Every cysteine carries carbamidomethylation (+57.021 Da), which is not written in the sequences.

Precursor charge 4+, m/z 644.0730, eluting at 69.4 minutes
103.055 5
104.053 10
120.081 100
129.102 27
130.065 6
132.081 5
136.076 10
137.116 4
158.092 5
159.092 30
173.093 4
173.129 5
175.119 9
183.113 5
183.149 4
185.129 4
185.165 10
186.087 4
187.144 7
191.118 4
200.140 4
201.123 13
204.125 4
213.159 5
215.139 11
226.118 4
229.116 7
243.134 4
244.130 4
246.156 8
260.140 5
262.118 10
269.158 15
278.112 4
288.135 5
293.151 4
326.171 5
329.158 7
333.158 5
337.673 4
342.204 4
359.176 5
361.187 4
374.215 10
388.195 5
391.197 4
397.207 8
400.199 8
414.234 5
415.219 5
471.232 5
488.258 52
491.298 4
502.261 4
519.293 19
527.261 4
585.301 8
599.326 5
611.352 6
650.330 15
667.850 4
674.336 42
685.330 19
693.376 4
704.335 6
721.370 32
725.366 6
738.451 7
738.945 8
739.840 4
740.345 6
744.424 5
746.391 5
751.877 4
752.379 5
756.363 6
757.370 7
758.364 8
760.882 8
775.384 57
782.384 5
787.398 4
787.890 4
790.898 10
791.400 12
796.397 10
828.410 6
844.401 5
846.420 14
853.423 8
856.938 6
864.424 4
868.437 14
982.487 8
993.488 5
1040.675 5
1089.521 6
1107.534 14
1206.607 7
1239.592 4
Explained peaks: [(175.119, "y1 +R"), (246.156, "y2 +A"), (374.215, "y3 +Q"), (488.258, "y4 +N"), (674.336, "y5 +W"), (337.673, "y5^2+"), (775.384, "y6 +T"), (388.195, "y6^2+"), (846.420, "y7 +A"), (993.488, "y8 +F"), (1107.534, "y9 +N"), (1206.607, "y10 +V"), (667.850, "y11^2+ +K"), (725.366, "y12^2+ +D"), (760.882, "y13^2+ +A"), (796.397, "y14^2+ +A"), (853.423, "y15^2+ +N"), (519.293, "b4"), (650.330, "b5 +M"), (721.370, "b6 +A"), (361.187, "b6^2+"), (868.437, "b7 +F"), (982.487, "b8 +N"), (527.261, "b9^2+ +A"), (1239.592, "b11 +AD"), (790.898, "b14^2+ +KVN"), (864.424, "b15^2+ +F"), (158.092, "y1-NH3"), (471.232, "y4-NH3"), (329.158, "y5-NH3^2+"), (757.370, "y6-H2O"), (758.364, "y6-NH3"), (828.410, "y7-H2O"), (1089.521, "y9-H2O"), (751.877, "y13-H2O^2+"), (787.398, "y14-H2O^2+"), (787.890, "y14-NH3^2+"), (502.261, "b4-NH3"), (782.384, "b14-NH3^2+"), (491.298, "a4"), (693.376, "a6"), (173.093, "int AT"), (186.087, "int NA"), (244.130, "int DK"), (260.140, "int TW-CO"), (262.118, "int FN"), (278.112, "int YN"), (288.135, "int TW"), (333.158, "int AFN"), (359.176, "int NIM"), (391.197, "int YNI"), (414.234, "int ADKV"), (104.053, "immonium M"), (120.081, "immonium F"), (136.076, "immonium Y"), (159.092, "immonium W"), (752.379, "y13-H2O^2+ isotope"), (791.400, "b14^2+ isotope")]
Call: KYNIMAFNAADKVNFATWNQAR - 0.99
Elemental formula: C116H173N33O32S
Calculated monoisotopic mass: 2572.2645 Da
Precursor error: -0.6 ppm
Explained intensity: 70%
Cleavages seen: 18 of 21
Protein match: General transcription factor IIF subunit 1 (GTF2F1, P35269)
Position in protein: 25-46
Organism: Homo sapiens
Order not shown by the fragments: K1-I4

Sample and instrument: The analysed material came from Homo sapiens. Digestion of the proteins employed trypsin. Method used for fragmentation: HCD.